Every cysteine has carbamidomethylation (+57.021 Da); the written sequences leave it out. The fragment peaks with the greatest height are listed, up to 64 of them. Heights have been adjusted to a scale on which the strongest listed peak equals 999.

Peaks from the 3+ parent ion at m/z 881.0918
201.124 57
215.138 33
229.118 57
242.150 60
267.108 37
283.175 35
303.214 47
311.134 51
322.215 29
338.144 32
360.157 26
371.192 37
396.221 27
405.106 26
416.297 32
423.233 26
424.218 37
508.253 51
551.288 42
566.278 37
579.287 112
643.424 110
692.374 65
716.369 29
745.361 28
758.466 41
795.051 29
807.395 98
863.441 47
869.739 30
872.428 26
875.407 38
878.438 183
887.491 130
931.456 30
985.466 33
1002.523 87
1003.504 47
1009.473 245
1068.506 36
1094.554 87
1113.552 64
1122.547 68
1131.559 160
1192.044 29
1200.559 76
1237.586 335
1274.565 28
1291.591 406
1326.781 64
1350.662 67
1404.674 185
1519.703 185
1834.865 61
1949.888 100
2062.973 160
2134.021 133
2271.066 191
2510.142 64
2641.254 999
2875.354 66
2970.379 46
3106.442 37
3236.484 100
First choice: LQEHAIDAMLDLCEDEDNLLRK
ID confidence: 99%
Other candidates: nothing close
Mods: only the fixed ones
Elemental formula: C110H181N31O40S2
Calculated monoisotopic mass: 2640.2524 Da
Mass error: +0.5 ppm
Share of listed intensity explained: 82%
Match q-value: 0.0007
Protein: Apoptosis inhibitor 5 (NEMVEDRAFT_v1g133978, A7SVC3)
Protein's organism: Nematostella vectensis
Order not shown by the fragments: L1-Q2, E16-D17, N18-L19, R21-K22
Fragment ions:
201.124 57 int ID-CO
215.138 33 ?
229.118 57 int ID
242.150 60 b2
267.108 37 int EH
283.175 35 ?
303.214 47 y2
311.134 51 ?
322.215 29 y5++
338.144 32 int EHA
360.157 26 int MLD
371.192 37 b3
396.221 27 ?
405.106 26 int CED
416.297 32 y3
423.233 26 ?
424.218 37 ?
508.253 51 b4
551.288 42 ?
566.278 37 y9++
579.287 112 b5
643.424 110 y5
692.374 65 b6
716.369 29 ?
745.361 28 ?
758.466 41 ?
795.051 29 ?
807.395 98 b7
863.441 47 ?
869.739 30 ?
872.428 26 ?
875.407 38 prec-NH3+++
878.438 183 b8
887.491 130 y7
931.456 30 ?
985.466 33 ?
1002.523 87 y8
1003.504 47 ?
1009.473 245 b9
1068.506 36 ?
1094.554 87 ?
1113.552 64 y9-H2O
1122.547 68 ?
1131.559 160 y9
1192.044 29 y20-NH3++
1200.559 76 y20++
1237.586 335 b11
1274.565 28 y10-NH3
1291.591 406 y10
1326.781 64 ?
1350.662 67 b12
1404.674 185 y11
1519.703 185 y12
1834.865 61 y15
1949.888 100 y16
2062.973 160 y17
2134.021 133 y18
2271.066 191 y19
2510.142 64 y21-H2O
2641.254 999 prec
2875.354 66 ?
2970.379 46 ?
3106.442 37 ?
3236.484 100 ?

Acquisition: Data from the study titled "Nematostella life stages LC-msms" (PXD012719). Species sampled: Nematostella vectensis. Proteins were cut into peptides with trypsin. Mass spectrometer: Q Exactive. The peak lists were processed by MaxQuant, which moves fragments of known charge to their 1+ m/z.